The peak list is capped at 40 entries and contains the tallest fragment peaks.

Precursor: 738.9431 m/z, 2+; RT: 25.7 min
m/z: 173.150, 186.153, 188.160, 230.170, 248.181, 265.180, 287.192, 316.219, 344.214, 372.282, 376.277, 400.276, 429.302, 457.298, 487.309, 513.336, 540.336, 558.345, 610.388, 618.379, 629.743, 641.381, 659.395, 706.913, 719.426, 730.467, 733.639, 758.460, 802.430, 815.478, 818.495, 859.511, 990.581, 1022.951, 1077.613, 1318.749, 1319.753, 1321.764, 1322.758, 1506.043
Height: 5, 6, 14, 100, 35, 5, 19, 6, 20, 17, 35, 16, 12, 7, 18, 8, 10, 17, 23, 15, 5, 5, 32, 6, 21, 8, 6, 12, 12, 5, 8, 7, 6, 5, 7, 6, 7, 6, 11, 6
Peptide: (+229.16)-GLSATVTGGQK(+229.16) - near certain
Chemical formula: C58[13C]8H115N15[15N]2O20
Calculated mass: 1475.8713 Da
Error: +0.2 ppm
Explained intensity: 62%
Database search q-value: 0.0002
Precursor neutral mass: 1475.872 Da
Residues whose order the peaks leave open: G8-Q10
Ion assignments:
230.170,whole tag
287.192,b(1)+
372.282,a(2)+
376.277,y(1)+
400.276,b(2)+
487.309,b(3)+
540.336,b(4)-H2O+
558.345,b(4)+
618.379,y(4)+
641.381,b(5)-H2O+
659.395,b(5)+
719.426,y(5)+
730.467,a(6)+
758.460,b(6)+
818.495,y(6)+
859.511,b(7)+
990.581,y(8)+
1077.613,y(9)+

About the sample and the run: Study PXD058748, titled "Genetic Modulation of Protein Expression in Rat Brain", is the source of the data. organism=Rattus norvegicus. The sample: material: whole brain. Enzymatic digestion was performed using trypsin. Note that the data were acquired on Orbitrap Fusion with HCD fragmentation.